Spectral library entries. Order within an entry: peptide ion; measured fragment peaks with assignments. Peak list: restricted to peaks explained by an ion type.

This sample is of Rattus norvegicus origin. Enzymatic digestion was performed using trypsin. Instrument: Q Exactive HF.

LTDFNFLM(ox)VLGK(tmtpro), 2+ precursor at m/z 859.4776
120.081	523	imm F
187.144	68	a2
197.128	82	b2-H2O
215.139	89	b2
217.082	54	int(TD)
234.124	58	int(FN-CO)
235.108	121	int(DF-CO)
261.127	53	int(LM(ox))
262.119	240	int(FN)
263.102	65	int(DF)
305.215	154	tag ion
312.155	150	b3-H2O
330.166	130	b3
360.195	76	int(LM(ox)V)
364.150	57	int(TDF)
375.203	103	int(NFL)
377.145	107	int(DFN)
408.197	85	int(FLM(ox))
409.189	81	int(FNF)
451.320	515	y1
478.193	79	int(TDFN)
508.341	999	y2
524.214	67	int(DFNF)
574.250	107	b5-NH3
591.276	80	b5
621.426	801	y3
720.494	434	y4
721.319	55	b6-NH3
738.346	96	b6
803.531	435	y5-CH4SO
867.531	189	y5
916.615	271	y6-CH4SO
980.614	124	y6
1063.685	77	y7-CH4SO
Confidence: 0.99

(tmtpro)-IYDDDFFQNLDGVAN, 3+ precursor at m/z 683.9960
116.034	20	y1-NH3
120.081	999	imm F
136.076	49	imm Y
157.097	14	int(GV)
187.071	155	y2-NH3
200.139	51	int(NL-CO)
204.098	178	y2
228.134	49	int(NL)
229.118	16	int(LD)
231.061	24	int(DD)
243.109	49	int(QN)
272.124	31	int(DGV)
276.134	80	int(FQ)
279.098	13	int(YD)
286.140	28	y3-NH3
305.214	32	tag ion
343.161	27	y4-NH3
346.088	17	int(DDD)
390.177	33	int(FQN)
390.303	44	a1
400.182	22	int(NLDG)
418.298	227	b1
471.220	13	int(QNLD)
509.151	17	int(YDDD)
581.362	105	b2
696.389	119	b3
811.416	120	b4
908.432	28	b5-H2O
926.442	906	b5
1045.516	110	a6
1055.501	41	b6-H2O
1073.511	655	b6
1192.585	62	a7
1202.569	38	b7-H2O
1220.580	208	b7
1330.627	14	b8-H2O
1348.639	58	b8
1445.662	22	b9-NH3
1462.681	54	b9
1557.752	15	b10-H2O
1575.763	39	b10
Confidence: 0.99

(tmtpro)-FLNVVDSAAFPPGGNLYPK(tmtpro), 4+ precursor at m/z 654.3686
120.081	118	imm F
136.076	341	imm Y
252.134	22	int(PPG)
305.214	46	tag ion
309.156	29	int(PPGG)
326.146	38	int(PGGN)
423.199	171	int(PPGGN)
439.230	34	int(PGGNL)
451.320	222	y1
452.283	86	b1
536.283	208	int(PPGGNL)
548.373	999	y2
565.367	91	b2
679.410	578	b3
711.436	87	y3
750.483	40	a4
778.478	698	b4
877.546	105	b5
992.575	98	b6
1061.595	85	b7-H2O
1079.606	84	b7
1132.631	102	b8-H2O
1149.657	32	y8
1150.645	87	b8
1221.680	187	b9
1246.711	423	y9
1340.754	29	a10
1368.749	108	b10
Confidence: 0.99

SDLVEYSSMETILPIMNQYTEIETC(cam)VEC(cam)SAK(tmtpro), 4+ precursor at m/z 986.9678
136.076	108	imm Y
183.149	114	int(LP-CO)
203.066	52	b2
211.144	88	int(LP)
229.118	73	int(DL)
243.109	59	int(NQ)
262.085	65	int(TC(cam))
305.214	51	tag ion
316.150	344	b3
389.149	66	int(C(cam)VE)
415.219	133	b4
451.320	999	y1
456.228	69	int(PIMN)
490.196	57	int(ETC(cam)V)
522.357	576	y2
544.264	86	b5
584.286	138	int(PIMNQ)
609.389	590	y3
707.325	124	b6
747.349	110	int(PIMNQY)
769.420	658	y4
794.350	77	b7
863.374	72	b8-H2O
880.452	134	y5-H2O
881.387	46	b8
898.462	571	y5
994.419	82	b9-H2O
997.532	205	y6
1012.433	50	b9
1141.471	74	b10
1157.564	145	y7
1224.508	172	b11-H2O
1242.518	94	b11
1258.610	183	y8
1337.592	142	b12-H2O
1387.656	182	y9
1500.735	77	y10
Confidence: 0.99

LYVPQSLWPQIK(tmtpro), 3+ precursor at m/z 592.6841
136.076	392	imm Y
159.092	498	imm W
173.128	40	int(SL-CO)
197.128	61	int(VP)
198.124	119	int(PQ-CO)
201.123	37	int(SL)
216.098	26	int(QS)
226.118	654	int(PQ)
249.160	592	a2
277.155	442	b2
295.140	178	int(PQS-H2O)
300.170	31	int(LW)
305.214	83	tag ion
313.151	292	int(PQS)
339.202	47	int(PQI)
376.223	29	b3
387.203	34	int(SLW)
426.234	203	int(PQSL)
451.320	975	y1
564.404	736	y2
612.314	140	int(PQSLW)
674.453	94	y3-H2O
675.435	205	y3-NH3
688.366	34	b6
692.462	184	y3
772.488	150	y4-NH3
789.515	999	y4
975.594	116	y5
987.531	31	b8
Confidence: 0.99

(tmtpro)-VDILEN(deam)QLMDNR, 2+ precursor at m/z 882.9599
175.119	151	y1
272.135	86	y2-NH3
289.162	562	y2
305.214	178	tag ion
404.283	153	b1
519.310	261	b2
632.393	145	b3
745.478	139	b4
758.362	96	y6-H2O
776.372	999	y6
874.520	162	b5
891.398	293	y7
989.547	231	b6
1117.607	70	b7
1133.527	74	y9
1246.609	249	y10
1361.630	104	y11
1476.754	69	b10
1764.911	978	prec
Confidence: 0.99